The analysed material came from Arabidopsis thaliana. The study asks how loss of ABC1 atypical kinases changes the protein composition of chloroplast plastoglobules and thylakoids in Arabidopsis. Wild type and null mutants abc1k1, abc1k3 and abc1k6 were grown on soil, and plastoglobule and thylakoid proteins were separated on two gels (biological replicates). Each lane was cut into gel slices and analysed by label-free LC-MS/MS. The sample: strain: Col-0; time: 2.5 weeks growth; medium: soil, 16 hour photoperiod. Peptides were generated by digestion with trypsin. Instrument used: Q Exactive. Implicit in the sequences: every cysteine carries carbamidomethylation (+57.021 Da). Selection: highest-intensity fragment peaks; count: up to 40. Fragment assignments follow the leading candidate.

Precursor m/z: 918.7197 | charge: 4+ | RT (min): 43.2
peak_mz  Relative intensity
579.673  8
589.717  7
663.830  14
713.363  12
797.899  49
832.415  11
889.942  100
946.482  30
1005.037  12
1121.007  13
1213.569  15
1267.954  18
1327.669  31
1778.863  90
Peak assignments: 797.899 y14++, 1778.863 y16 +PS, 889.942 y16++, 946.482 y17++ +I, 1213.569 b12, 663.830 b13++ +L, 713.363 b14++ +V, 832.415 b17-H2O++, 1327.669 b26-NH3++
Top hit: AVMLADM[Oxidation]AHISGLVAANVIPSPFDYADVVTTTTHK (confidence 0.30) / AVM[Oxidation]LADMAHISGLVAANVIPSPFDYADVVTTTTHK (confidence 0.25)
Neutral mass: 3670.850 Da